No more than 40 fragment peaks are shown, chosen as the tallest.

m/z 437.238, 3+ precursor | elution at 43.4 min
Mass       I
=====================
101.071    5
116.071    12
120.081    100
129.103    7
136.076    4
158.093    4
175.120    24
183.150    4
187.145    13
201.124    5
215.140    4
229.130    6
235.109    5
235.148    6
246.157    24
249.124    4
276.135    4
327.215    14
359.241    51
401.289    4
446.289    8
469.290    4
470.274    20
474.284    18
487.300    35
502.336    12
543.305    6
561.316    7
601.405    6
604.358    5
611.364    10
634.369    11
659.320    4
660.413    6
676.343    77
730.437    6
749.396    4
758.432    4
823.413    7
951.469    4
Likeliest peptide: RLGFSDFQIAR [99%]
Modifications: none; Formula: C59H92N18O16; Calculated monoisotopic mass: 1308.6939 Da; Explained intensity: 79%; Bonds covered: 8 of 10; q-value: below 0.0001; Order not fixed by the main ion series: R1-G3
Identified fragments: 101.071 is imm(Q) | 120.081 is imm(F) | 158.093 is y1-17 | 175.120 is y1 | 229.130 is y2-17 | 235.109 is internal FS | 246.157 is y2 | 276.135 is internal FQ | 327.215 is b3 | 359.241 is y3 | 446.289 is a4 | 469.290 is y4-18 | 470.274 is y4-17 | 474.284 is b4 | 487.300 is y4 | 543.305 is b5-18 | 561.316 is b5 | 634.369 is y5 | 659.320 is b6-17 | 676.343 is b6 | 749.396 is y6 | 823.413 is b7 | 951.469 is b8

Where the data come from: Conditions of this sample: organism: mouse cecal microbiota; treatment: 100% U-13C glucose labelling; medium: deoxygenated M9 medium with 0.3 g/L sodium thioglycolate; setting: anaerobic incubation. enzyme=trypsin. Fragment spectra were generated by HCD and measured on Orbitrap Fusion Lumos.